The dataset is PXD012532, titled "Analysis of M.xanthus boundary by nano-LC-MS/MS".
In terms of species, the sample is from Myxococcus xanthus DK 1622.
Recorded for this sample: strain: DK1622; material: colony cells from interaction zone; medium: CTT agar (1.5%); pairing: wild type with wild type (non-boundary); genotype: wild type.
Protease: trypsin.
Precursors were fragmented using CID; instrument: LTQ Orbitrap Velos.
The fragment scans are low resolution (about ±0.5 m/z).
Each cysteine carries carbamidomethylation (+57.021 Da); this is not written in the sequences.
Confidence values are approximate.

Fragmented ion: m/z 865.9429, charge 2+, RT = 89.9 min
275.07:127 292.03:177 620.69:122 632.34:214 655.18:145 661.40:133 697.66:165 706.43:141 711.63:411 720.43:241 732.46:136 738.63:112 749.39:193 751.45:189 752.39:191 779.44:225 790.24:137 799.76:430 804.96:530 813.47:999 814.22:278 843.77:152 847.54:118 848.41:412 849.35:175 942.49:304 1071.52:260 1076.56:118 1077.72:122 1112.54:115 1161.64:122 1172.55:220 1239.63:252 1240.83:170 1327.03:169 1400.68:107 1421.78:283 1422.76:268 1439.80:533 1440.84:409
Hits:
1) VHPITALQSEYSLWS (very strong)
Modified residues: none; Elemental formula: C80H119N19O24; Precursor error: +2.1 ppm; Matched intensity: 35%; Bonds covered: 6 of 14; Protein match: Oxidoreductase, aldo/keto reductase family (MXAN_0303, Q1DFJ0); Residues: 168-182; Taxon: Myxococcus xanthus; Observed mass: 1729.871 Da; Specificity: one end was not made by the enzyme
Matched peaks: y2 (292.03), y5 (655.18), y9 (1112.54), b7 (732.46), b10 (1076.56), b11 (1239.63), b13 (1439.80), b13++ (720.43), b14++ (813.47), b13-H2O (1421.78), b13 13C (1440.84)